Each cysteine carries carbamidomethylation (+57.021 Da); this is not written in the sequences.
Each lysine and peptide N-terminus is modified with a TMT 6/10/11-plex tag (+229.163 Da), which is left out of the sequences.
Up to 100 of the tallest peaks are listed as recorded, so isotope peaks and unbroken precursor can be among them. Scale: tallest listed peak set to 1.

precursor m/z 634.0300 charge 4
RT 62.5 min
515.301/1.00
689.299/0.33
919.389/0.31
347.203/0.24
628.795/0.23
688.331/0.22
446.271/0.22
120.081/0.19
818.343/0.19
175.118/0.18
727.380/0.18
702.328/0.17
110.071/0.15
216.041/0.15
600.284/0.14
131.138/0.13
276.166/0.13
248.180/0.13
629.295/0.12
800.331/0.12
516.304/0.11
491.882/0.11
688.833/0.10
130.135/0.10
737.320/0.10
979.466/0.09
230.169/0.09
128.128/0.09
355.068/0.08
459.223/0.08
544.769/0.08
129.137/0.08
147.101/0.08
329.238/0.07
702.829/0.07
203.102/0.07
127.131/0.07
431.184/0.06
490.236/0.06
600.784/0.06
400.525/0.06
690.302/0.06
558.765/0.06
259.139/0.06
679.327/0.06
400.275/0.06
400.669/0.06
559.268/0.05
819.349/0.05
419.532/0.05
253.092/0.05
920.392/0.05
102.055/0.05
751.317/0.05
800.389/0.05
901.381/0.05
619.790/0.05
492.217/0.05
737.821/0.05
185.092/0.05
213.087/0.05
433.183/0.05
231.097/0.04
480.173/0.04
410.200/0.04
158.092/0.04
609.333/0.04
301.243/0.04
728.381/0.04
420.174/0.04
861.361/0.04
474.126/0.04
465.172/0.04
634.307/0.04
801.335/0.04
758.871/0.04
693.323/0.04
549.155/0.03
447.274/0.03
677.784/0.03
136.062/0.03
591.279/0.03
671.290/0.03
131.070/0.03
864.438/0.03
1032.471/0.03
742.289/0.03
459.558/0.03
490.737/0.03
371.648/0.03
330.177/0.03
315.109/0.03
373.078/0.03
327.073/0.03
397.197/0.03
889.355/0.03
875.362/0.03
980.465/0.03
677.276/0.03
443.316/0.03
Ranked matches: {"VADPDHDHT[+79.9663]GFLTEY[+79.9663]VATR": "confident"}
Chemical formula: C102[13C]4H160N27[15N]O40P2
Calculated mass: 2532.0926 Da
Matched intensity: 76%
Taxon: Homo sapiens
Measured neutral mass: 2532.091 Da
Identified fragments: 175.12 (y(1)), 276.17 (y(2)), 347.20 (y(3)), 446.27 (y(4)), 689.30 (y(5)), 818.34 (y(6)), 919.39 (y(7)), 1032.47 (y(8)), 329.24 (b(1)), 400.28 (b(2)), 515.30 (b(3)), 727.38 (b(5)), 864.44 (b(6)), 979.47 (b(7)), 490.24 (b(7)^2+), 558.77 (b(8)^2+), 433.18 (b(9)^3+), 677.78 (b(10)^2+), 751.32 (b(11)^2+), 158.09 (y(1)-17), 259.14 (y(2)-17), 330.18 (y(3)-17), 671.29 (y(5)-18), 800.33 (y(6)-18), 400.67 (y(6)-18^2+), 901.38 (y(7)-18), 600.28 (b(9)-98^2+), 628.80 (b(10)-98^2+), 702.33 (b(11)-98^2+), 758.87 (b(12)-98^2+), 301.24 (a(1)), 185.09 (internal DP-28), 203.10 (internal TE-28), 213.09 (internal DP), 231.10 (internal TE), 253.09 (internal DH), 355.07 (internal EY[+79.9663]-18), 373.08 (internal EY[+79.9663]), 465.17 (internal DPDH), 474.13 (internal TEY[+79.9663]), 102.06 (immonium E), 110.07 (immonium H), 120.08 (immonium F), 216.04 (immonium Y(ph)), 230.17 (cleaved tag), 127.13 (reporter ion), 128.13 (reporter ion), 129.14 (reporter ion), 130.14 (reporter ion), 131.14 (reporter ion), 447.27 (y(4) isotope), 490.74 (b(7)^2+ isotope), 516.30 (b(3) isotope), 559.27 (b(8)^2+ isotope), 600.78 (b(9)-98^2+ isotope), 629.30 (b(10)-98^2+ isotope), 690.30 (y(5) isotope), 702.83 (b(11)-98^2+ isotope), 728.38 (b(5) isotope), 801.34 (y(6)-18 isotope), 819.35 (y(6) isotope), 920.39 (y(7) isotope), 980.47 (b(7) isotope)

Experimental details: The origin of the sample is Homo sapiens. Protein cleavage by trypsin. Fragmentation was carried out by HCD.